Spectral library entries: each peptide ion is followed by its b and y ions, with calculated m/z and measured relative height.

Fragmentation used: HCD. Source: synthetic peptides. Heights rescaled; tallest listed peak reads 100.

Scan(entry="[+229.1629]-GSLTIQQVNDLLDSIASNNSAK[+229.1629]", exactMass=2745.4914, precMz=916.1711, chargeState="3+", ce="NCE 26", peaks=[(376.28, 38, "y1"), (447.31, 21, "y2"), (487.31, 8, "b3"), (517.30, 4, "y8^2+"), (534.34, 17, "y3"), (588.36, 4, "b4"), (648.39, 17, "y4"), (701.44, 33, "b5"), (762.43, 21, "y5"), (829.50, 25, "b6"), (849.46, 67, "y6"), (895.48, 8, "y15^2+"), (920.50, 100, "y7"), (957.56, 25, "b7"), (1033.58, 12, "y8"), (1056.63, 29, "b8"), (1120.62, 12, "y9"), (1170.67, 8, "b9"), (1235.64, 25, "y10"), (1285.69, 17, "b10"), (1348.73, 8, "y11"), (1398.78, 17, "b11"), (1511.86, 8, "b12"), (1626.89, 4, "b13")])

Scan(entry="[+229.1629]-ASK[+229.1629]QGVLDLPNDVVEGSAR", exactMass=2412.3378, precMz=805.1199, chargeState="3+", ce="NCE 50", peaks=[(175.12, 100, "y1"), (246.16, 20, "y2"), (301.21, 56, "b1"), (333.19, 9, "y3"), (373.25, 15, "b3^2+"), (388.24, 32, "b2"), (390.21, 91, "y4"), (437.28, 35, "b4^2+"), (465.79, 71, "b5^2+"), (515.33, 35, "b6^2+"), (519.25, 20, "y5"), (522.26, 2, "y10^2+"), (571.87, 12, "b7^2+"), (618.32, 25, "y6"), (629.38, 96, "b8^2+"), (685.92, 5, "b9^2+"), (717.39, 69, "y7"), (745.50, 13, "b3"), (832.42, 13, "y8"), (873.56, 16, "b4"), (946.46, 11, "y9"), (1029.65, 8, "b6"), (1043.51, 20, "y10"), (1084.60, 2, "b17^2+"), (1142.73, 3, "b7"), (1156.60, 17, "y11"), (1257.76, 9, "b8"), (1271.62, 1, "y12")])

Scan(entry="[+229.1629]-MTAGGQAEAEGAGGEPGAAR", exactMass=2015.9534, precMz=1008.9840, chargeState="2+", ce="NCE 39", peaks=[(175.12, 27, "y1"), (246.16, 3, "y2"), (317.19, 3, "y3"), (361.21, 43, "b1"), (374.21, 2, "y4"), (462.26, 34, "b2"), (471.27, 100, "y5"), (486.23, 1, "y11^2+"), (533.30, 22, "b3"), (590.32, 15, "b4"), (600.31, 3, "y6"), (647.34, 13, "b5"), (657.33, 4, "y7"), (714.35, 7, "y8"), (775.40, 23, "b6"), (785.39, 4, "y9"), (842.41, 29, "y10"), (846.43, 13, "b7"), (971.45, 6, "y11"), (975.48, 21, "b8"), (1042.49, 19, "y12"), (1046.51, 8, "b9"), (1171.53, 6, "y13"), (1175.56, 9, "b10"), (1232.58, 4, "b11"), (1242.57, 9, "y14"), (1303.61, 4, "b12"), (1360.64, 2, "b13"), (1370.63, 2, "y15"), (1417.66, 3, "b14"), (1427.65, 5, "y16"), (1484.67, 9, "y17"), (1546.70, 4, "b15"), (1555.71, 6, "y18"), (1656.76, 7, "y19"), (1842.85, 1, "b19")])

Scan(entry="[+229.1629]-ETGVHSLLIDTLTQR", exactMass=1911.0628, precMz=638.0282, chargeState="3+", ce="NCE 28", peaks=[(175.12, 10, "y1"), (377.21, 48, "b5^2+"), (404.23, 12, "y3"), (420.72, 80, "b6^2+"), (477.27, 78, "b7^2+"), (533.81, 100, "b8^2+"), (590.35, 23, "b9^2+"), (616.35, 49, "b4"), (618.36, 25, "y5"), (647.86, 22, "b10^2+"), (648.87, 17, "y11^2+"), (733.38, 57, "y6"), (846.47, 76, "y7"), (959.55, 50, "y8"), (1072.64, 13, "y9"), (1159.67, 26, "y10")])

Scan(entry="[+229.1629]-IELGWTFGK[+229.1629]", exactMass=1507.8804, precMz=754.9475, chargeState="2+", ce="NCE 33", peaks=[(343.25, 75, "b1"), (376.28, 42, "y1"), (433.30, 46, "y2"), (472.30, 100, "b2"), (580.37, 41, "y3"), (585.38, 53, "b3"), (642.40, 41, "b4"), (681.41, 54, "y4"), (828.48, 28, "b5"), (867.49, 17, "y5"), (924.51, 53, "y6"), (929.53, 18, "b6"), (1037.60, 30, "y7"), (1076.60, 9, "b7"), (1133.62, 5, "b8"), (1166.64, 34, "y8")])

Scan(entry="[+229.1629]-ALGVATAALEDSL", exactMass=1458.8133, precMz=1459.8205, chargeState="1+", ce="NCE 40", peaks=[(301.21, 66, "b1"), (414.29, 38, "b2"), (463.20, 3, "y4"), (471.31, 100, "b3"), (570.38, 53, "b4"), (641.42, 38, "b5"), (742.47, 23, "b6"), (813.50, 11, "b7"), (884.54, 7, "b8")])

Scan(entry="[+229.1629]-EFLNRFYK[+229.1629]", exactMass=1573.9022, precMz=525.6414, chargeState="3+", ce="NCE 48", peaks=[(359.21, 100, "b1"), (376.28, 78, "y1"), (421.76, 2, "y4^2+"), (445.26, 7, "b5^2+"), (478.78, 2, "y5^2+"), (506.28, 86, "b2"), (535.32, 2, "y6^2+"), (539.34, 46, "y2"), (608.86, 7, "y7^2+"), (619.37, 27, "b3"), (686.41, 21, "y3"), (733.41, 16, "b4")])

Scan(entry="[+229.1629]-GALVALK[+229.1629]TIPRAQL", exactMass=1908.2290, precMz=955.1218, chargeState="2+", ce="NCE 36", peaks=[(287.19, 31, "b1"), (358.23, 66, "b2"), (471.31, 100, "b3"), (487.30, 13, "y4"), (556.38, 8, "b7^2+"), (570.38, 77, "b4"), (578.37, 11, "y8^2+"), (584.35, 79, "y5"), (606.91, 37, "b8^2+"), (634.92, 12, "y9^2+"), (641.42, 53, "b5"), (663.45, 50, "b9^2+"), (670.43, 20, "y10^2+"), (697.44, 24, "y6"), (719.97, 10, "y11^2+"), (754.50, 21, "b6"), (776.51, 15, "y12^2+"), (790.03, 28, "b11^2+"), (798.48, 35, "y7"), (812.03, 14, "y13^2+"), (825.55, 20, "b12^2+"), (889.57, 26, "b13^2+"), (1111.76, 24, "b7"), (1155.74, 28, "y8"), (1212.81, 19, "b8"), (1268.83, 32, "y9"), (1325.89, 25, "b9"), (1339.86, 76, "y10"), (1438.93, 32, "y11"), (1552.01, 10, "y12"), (1623.05, 10, "y13")])

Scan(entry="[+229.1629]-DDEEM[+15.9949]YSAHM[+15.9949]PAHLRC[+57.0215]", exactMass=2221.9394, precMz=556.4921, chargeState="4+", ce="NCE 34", peaks=[(179.05, 24, "y1"), (293.15, 14, "y4^2+"), (328.67, 2, "y5^2+"), (335.15, 10, "y2"), (345.20, 17, "b1"), (370.18, 2, "y9^3+"), (377.19, 13, "y6^2+"), (399.19, 5, "y10^3+"), (448.23, 21, "y3"), (450.71, 12, "y7^2+"), (453.54, 3, "y11^3+"), (460.22, 60, "b2"), (519.24, 27, "y8^2+"), (554.76, 16, "y9^2+"), (585.29, 37, "y4"), (589.27, 87, "b3"), (598.28, 35, "y10^2+"), (630.27, 14, "b14^3+"), (656.33, 10, "y5"), (679.81, 23, "y11^2+"), (682.31, 2, "b15^3+"), (718.31, 86, "b4"), (735.79, 4, "b10^2+"), (753.38, 100, "y6"), (865.34, 25, "b5"), (900.42, 11, "y7")])

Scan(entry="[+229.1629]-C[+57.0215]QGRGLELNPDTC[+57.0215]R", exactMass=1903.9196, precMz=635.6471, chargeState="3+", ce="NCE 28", peaks=[(436.20, 100, "y3"), (629.33, 50, "b9^2+"), (735.37, 100, "b11^2+"), (875.40, 50, "y7")])

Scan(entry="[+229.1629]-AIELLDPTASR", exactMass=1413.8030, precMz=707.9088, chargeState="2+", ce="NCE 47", peaks=[(175.12, 34, "y1"), (262.15, 6, "y2"), (301.21, 59, "b1"), (333.19, 5, "y3"), (414.29, 23, "b2"), (434.24, 3, "y4"), (531.29, 100, "y5"), (543.33, 46, "b3"), (656.42, 17, "b4"), (769.50, 3, "b5"), (884.53, 10, "b6")])

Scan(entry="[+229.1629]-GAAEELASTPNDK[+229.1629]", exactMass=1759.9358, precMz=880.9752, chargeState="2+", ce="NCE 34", peaks=[(287.19, 10, "b1"), (358.23, 21, "b2"), (376.28, 100, "y1"), (429.27, 19, "b3"), (491.30, 10, "y2"), (558.31, 29, "b4"), (605.35, 3, "y3"), (687.35, 50, "b5"), (702.40, 87, "y4"), (800.44, 41, "b6"), (803.45, 17, "y5"), (871.47, 45, "b7"), (890.48, 32, "y6"), (958.50, 24, "b8"), (961.52, 25, "y7"), (1059.55, 29, "b9"), (1074.60, 14, "y8"), (1203.64, 7, "y9"), (1270.65, 3, "b11"), (1332.68, 6, "y10"), (1385.67, 23, "b12"), (1403.72, 9, "y11"), (1474.76, 3, "y12")])

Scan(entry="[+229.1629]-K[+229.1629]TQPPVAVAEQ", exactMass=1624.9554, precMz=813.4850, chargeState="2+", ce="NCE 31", peaks=[(147.08, 12, "y1"), (276.12, 3, "y2"), (347.16, 3, "y3"), (446.22, 2, "y4"), (505.82, 3, "b5^2+"), (517.26, 1, "y5"), (555.36, 38, "b6^2+"), (587.43, 6, "b1"), (590.88, 100, "b7^2+"), (640.41, 69, "b8^2+"), (675.93, 44, "b9^2+"), (688.48, 4, "b2"), (740.45, 31, "b10^2+"), (810.44, 11, "y8"), (816.53, 29, "b3"), (913.59, 1, "b4"), (1109.71, 6, "b6"), (1180.75, 9, "b7"), (1279.81, 7, "b8"), (1350.85, 5, "b9"), (1479.89, 2, "b10")])